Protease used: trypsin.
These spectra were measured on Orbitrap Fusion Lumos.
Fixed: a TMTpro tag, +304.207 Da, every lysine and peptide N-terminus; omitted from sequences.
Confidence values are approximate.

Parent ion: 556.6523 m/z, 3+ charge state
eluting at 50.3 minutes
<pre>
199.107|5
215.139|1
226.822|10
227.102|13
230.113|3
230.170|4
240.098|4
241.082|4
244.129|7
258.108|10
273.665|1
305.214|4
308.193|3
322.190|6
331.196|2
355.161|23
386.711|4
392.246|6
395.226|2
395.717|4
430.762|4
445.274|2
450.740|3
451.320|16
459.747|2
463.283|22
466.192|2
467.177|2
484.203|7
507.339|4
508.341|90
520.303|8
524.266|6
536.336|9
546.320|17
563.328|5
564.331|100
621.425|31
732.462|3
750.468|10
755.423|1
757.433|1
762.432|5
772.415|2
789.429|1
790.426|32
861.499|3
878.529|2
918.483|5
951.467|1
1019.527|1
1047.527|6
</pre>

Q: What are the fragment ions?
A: 199.107 int(TP), 227.102 int(PE), 230.113 int(EQ-CO), 240.098 int(EQ-H2O), 258.108 int(EQ), 305.214 cleaved tag, 355.161 int(PEQ), 392.246 b(1), 430.762 y(5)-H2O(2+), 445.274 b(2)-H2O, 451.320 y(1), 463.283 b(2), 484.203 int(PEQE), 508.341 y(2), 536.336 a(3), 546.320 b(3)-H2O, 564.331 b(3), 621.425 y(3), 732.462 y(4)-H2O, 750.468 y(4), 762.432 a(5), 772.415 b(5)-H2O, 790.426 b(5), 861.499 y(5)-NH3, 878.529 y(5), 918.483 b(6), 1019.527 a(7), 1047.527 b(7)

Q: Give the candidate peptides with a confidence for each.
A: SATPEQELGK
Estimated probability: 0.99

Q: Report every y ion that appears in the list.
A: y1, y2, y3, y4 and y5.

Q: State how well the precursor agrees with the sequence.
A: We calculate m/z 556.6535, so the error is -2.2 ppm.

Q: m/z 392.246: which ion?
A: m/z 392.246 is identified as b(1), representing the first residue (S), charge 1+.